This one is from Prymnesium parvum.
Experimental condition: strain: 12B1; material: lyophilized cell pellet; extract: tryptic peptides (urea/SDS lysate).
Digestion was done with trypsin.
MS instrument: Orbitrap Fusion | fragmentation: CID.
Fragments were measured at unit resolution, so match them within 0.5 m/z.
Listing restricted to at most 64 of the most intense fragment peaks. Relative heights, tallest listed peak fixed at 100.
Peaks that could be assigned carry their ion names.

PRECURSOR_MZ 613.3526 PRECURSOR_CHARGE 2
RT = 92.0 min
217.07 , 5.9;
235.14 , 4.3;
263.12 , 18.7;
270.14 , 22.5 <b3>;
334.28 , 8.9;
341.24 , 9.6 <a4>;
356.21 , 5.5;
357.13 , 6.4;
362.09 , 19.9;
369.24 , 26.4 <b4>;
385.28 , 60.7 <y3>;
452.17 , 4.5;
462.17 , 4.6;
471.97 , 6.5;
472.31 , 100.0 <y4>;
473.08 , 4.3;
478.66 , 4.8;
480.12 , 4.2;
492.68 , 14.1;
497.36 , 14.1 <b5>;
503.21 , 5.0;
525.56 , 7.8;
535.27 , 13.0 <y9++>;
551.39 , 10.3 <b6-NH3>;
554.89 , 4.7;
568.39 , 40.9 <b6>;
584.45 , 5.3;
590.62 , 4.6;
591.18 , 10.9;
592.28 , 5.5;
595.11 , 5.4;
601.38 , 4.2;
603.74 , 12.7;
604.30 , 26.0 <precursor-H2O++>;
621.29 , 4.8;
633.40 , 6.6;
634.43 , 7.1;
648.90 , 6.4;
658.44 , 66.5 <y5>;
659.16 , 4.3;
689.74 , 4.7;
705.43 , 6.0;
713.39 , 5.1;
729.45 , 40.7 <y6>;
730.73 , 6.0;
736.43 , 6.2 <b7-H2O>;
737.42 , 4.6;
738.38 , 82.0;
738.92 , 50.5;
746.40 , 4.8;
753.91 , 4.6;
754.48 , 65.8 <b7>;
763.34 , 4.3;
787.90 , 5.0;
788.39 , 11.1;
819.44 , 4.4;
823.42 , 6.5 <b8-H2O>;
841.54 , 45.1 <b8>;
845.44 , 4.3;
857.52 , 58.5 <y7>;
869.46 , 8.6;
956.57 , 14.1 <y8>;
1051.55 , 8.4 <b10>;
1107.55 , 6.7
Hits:
1. GVLVQAWSPLR | secure, 99%
PTMs: none | Mass error: -5.9 ppm | Protein match: NADP-dependent oxidoreductase domain-containing protein (AB1Y20_007645, A0AB34IWQ3) | Position in protein: 244-254 | Taxon: Prymnesium parvum | Measured neutral mass: 1224.691 Da | Residues the ladder does not order: G1-V2, P9-L10